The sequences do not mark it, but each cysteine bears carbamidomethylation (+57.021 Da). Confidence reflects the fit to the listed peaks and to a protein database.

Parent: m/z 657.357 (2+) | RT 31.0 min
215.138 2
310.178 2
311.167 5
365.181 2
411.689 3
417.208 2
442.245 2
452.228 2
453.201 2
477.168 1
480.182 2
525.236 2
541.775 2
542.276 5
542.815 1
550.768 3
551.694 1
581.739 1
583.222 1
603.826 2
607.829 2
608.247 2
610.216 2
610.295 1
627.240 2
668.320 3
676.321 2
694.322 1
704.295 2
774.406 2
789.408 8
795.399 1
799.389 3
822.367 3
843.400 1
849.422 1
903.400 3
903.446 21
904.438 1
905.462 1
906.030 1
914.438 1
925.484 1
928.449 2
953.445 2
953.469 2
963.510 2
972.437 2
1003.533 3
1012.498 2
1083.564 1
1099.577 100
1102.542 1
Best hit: TIPVNGGNATEIK, 0.45
Matched peaks:
215.138 2 b2
310.178 2 ?
311.167 5 int. PVN
365.181 2 ?
411.689 3 ?
417.208 2 ?
442.245 2 ?
452.228 2 y9^2+
453.201 2 ?
477.168 1 ?
480.182 2 ?
525.236 2 ?
541.775 2 y11-17^2+
542.276 5 ?
542.815 1 ?
550.768 3 ?
551.694 1 ?
581.739 1 ?
583.222 1 ?
603.826 2 ?
607.829 2 ?
608.247 2 ?
610.216 2 ?
610.295 1 ?
627.240 2 ?
668.320 3 ?
676.321 2 ?
694.322 1 ?
704.295 2 ?
774.406 2 ?
789.408 8 y8
795.399 1 ?
799.389 3 ?
822.367 3 ?
843.400 1 ?
849.422 1 ?
903.400 3 ?
903.446 21 y9
904.438 1 ?
905.462 1 ?
906.030 1 ?
914.438 1 ?
925.484 1 b10
928.449 2 ?
953.445 2 ?
953.469 2 ?
963.510 2 ?
972.437 2 ?
1003.533 3 ?
1012.498 2 ?
1083.564 1 ?
1099.577 100 y11
1102.542 1 ?

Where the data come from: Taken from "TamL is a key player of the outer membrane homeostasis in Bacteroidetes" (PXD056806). Sample from Flavobacterium johnsoniae. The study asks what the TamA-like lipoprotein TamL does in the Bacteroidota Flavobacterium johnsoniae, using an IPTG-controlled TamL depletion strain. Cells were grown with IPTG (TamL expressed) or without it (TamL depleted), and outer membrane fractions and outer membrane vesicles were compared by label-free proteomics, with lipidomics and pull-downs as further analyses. Conditions of this sample: medium: CYE medium. Protease for the digest: trypsin. Which instrument? timsTOF Pro.